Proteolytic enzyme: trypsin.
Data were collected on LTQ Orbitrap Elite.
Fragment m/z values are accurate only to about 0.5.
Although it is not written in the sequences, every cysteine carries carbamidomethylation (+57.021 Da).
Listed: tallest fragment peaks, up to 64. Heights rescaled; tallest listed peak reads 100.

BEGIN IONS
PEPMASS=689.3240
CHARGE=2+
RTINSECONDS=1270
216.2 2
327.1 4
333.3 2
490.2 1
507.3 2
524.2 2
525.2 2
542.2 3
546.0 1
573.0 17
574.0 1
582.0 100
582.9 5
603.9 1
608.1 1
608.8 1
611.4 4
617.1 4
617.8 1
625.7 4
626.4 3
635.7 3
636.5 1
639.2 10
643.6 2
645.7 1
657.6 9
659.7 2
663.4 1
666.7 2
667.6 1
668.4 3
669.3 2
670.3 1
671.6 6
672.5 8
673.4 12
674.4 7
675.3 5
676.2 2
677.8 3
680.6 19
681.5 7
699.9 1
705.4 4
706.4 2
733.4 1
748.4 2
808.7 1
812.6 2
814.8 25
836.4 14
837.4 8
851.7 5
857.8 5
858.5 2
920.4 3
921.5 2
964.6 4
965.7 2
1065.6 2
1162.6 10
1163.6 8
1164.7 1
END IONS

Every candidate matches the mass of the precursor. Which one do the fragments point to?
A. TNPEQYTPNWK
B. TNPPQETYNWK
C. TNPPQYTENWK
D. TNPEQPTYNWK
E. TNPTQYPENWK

Answer: E (TNPTQYPENWK).

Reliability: 99%
Annotated peaks:
b2	216.2
y2	333.3
b5-17	525.2
b5	542.2
y9-18(2+)	573.0
y9(2+)	582.0
y10(2+)	639.2
y5	673.4
y5 13C	674.4
precursor-18(2+)	680.6
b6	705.4
b6 13C	706.4
y6	836.4
y6 13C	837.4
y7	964.6
y7 13C	965.7
y9	1162.6
y9 13C	1163.6